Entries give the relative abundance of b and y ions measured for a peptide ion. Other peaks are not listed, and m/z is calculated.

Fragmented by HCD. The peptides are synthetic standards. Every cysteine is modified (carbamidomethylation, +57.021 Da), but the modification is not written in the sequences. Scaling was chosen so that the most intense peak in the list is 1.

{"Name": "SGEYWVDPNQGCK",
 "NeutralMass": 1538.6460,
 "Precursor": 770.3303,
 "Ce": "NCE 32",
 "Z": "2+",
 "mz_values": [145.0608, 147.1128, 274.1034, 307.1435, 352.1632, 364.1649, 409.6767, 437.1667, 492.2235, 552.2505, 606.2664, 623.2460, 703.3192, 722.3144, 818.3461, 837.3414, 917.4146, 1103.4939, 1266.5571],
 "intensity_values": [0.12, 0.02, 0.42, 0.04, 0.01, 0.10, 0.01, 0.12, 0.08, 0.01, 0.06, 0.11, 1.00, 0.04, 0.34, 0.01, 0.27, 0.17, 0.03],
 "assignment": ["b2", "y1", "b3", "y2", "y6^2", "y3", "y7^2", "b4", "y4", "y9^2", "y5", "b5", "y6", "b6", "y7", "b7", "y8", "y9", "y10"]}

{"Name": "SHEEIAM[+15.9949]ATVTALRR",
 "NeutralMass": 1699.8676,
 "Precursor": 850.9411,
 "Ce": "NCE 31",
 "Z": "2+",
 "mz_values": [175.1190, 225.0982, 354.1408, 483.1834, 596.2675, 609.8530, 667.3046, 674.3743, 715.4573, 807.4250, 887.5421, 1526.7632],
 "intensity_values": [1.00, 0.98, 0.45, 0.75, 0.37, 0.15, 0.31, 0.13, 0.09, 0.10, 0.11, 0.15],
 "assignment": ["y1", "b2", "b3", "b4", "b5", "y11^2", "b6", "y12^2", "y6", "y14^2", "y8", "b14"]}

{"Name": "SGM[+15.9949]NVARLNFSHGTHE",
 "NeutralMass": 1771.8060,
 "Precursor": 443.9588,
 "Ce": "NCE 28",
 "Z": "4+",
 "mz_values": [145.0608, 148.0604, 285.1194, 290.6273, 292.0962, 334.1433, 366.6765, 386.1670, 399.8635, 406.1391, 407.6776, 423.2185, 423.5425, 443.1885, 456.5653, 463.2227, 464.6990, 480.2400, 494.5797, 521.2410, 543.5914, 553.7742, 562.5986, 580.2474, 599.2916, 634.8102, 667.2794, 684.3444, 741.3658, 814.3478, 928.3907],
 "intensity_values": [0.43, 0.42, 0.33, 0.25, 0.08, 0.11, 0.05, 0.09, 0.03, 0.04, 0.10, 0.10, 0.47, 0.48, 0.28, 0.07, 0.03, 0.05, 0.69, 0.08, 0.30, 0.06, 0.43, 0.38, 0.19, 1.00, 0.22, 0.41, 0.80, 0.07, 0.04],
 "assignment": ["b2", "y1", "y2", "y5^2", "b3", "y6^2", "b7^2", "y3", "y10^3", "b4", "y7^2", "b8^2", "y11^3", "y4", "y12^3", "b13^3", "y8^2", "b9^2", "y13^3", "y9^2", "y14^3", "b10^2", "y15^3", "y5", "y10^2", "y11^2", "y6", "y12^2", "y13^2", "y7", "y8"]}

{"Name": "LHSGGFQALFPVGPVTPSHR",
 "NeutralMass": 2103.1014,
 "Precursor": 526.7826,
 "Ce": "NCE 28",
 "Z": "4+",
 "mz_values": [175.1190, 248.6350, 251.1503, 299.1588, 300.1505, 312.1779, 349.5296, 364.1797, 397.2194, 398.5524, 399.2099, 399.6983, 425.7301, 452.2252, 456.2403, 475.2643, 496.2627, 523.7907, 529.7745, 597.3250, 599.2936, 653.8669, 656.3458, 689.3855, 696.3787, 727.3522, 793.4315, 798.3893, 850.4530, 911.4734, 949.5214, 1046.5741, 1058.5417],
 "intensity_values": [0.02, 0.07, 0.02, 0.02, 0.02, 0.01, 0.09, 0.12, 0.04, 0.05, 0.02, 0.22, 0.14, 0.03, 0.07, 0.05, 0.17, 1.00, 0.03, 0.58, 0.08, 0.02, 0.01, 0.05, 0.02, 0.09, 0.07, 0.32, 0.21, 0.18, 0.04, 0.03, 0.03],
 "assignment": ["y1", "y4^2", "b2", "y5^2", "b6^2", "y2", "y10^3", "b7^2", "y7^2", "y11^3", "y3", "b8^2", "y8^2", "b5", "b9^2", "y9^2", "y4", "y10^2", "b10^2", "y11^2", "b6", "y12^2", "b13^2", "y13^2", "y6", "b7", "y7", "b8", "y8", "b9", "y9", "y10", "b10"]}

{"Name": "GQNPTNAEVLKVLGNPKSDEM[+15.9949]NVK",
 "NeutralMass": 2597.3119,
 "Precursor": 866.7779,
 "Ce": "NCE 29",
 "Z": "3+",
 "mz_values": [147.1128, 186.0873, 300.1302, 532.2581, 636.3021, 674.3323, 723.8665, 893.9902, 958.5115, 994.0301, 1051.0515, 1063.5088, 1101.5753, 1150.1018, 1207.1232, 1234.5732],
 "intensity_values": [0.20, 0.83, 0.22, 0.12, 0.11, 0.12, 0.13, 0.13, 0.38, 0.24, 0.31, 0.16, 0.16, 1.00, 0.24, 0.22],
 "assignment": ["y1", "b2", "b3", "y9^2", "y5", "y12^2", "y13^2", "y16^2", "y17^2", "y18^2", "y19^2", "y9", "y20^2", "y21^2", "y22^2", "y11"]}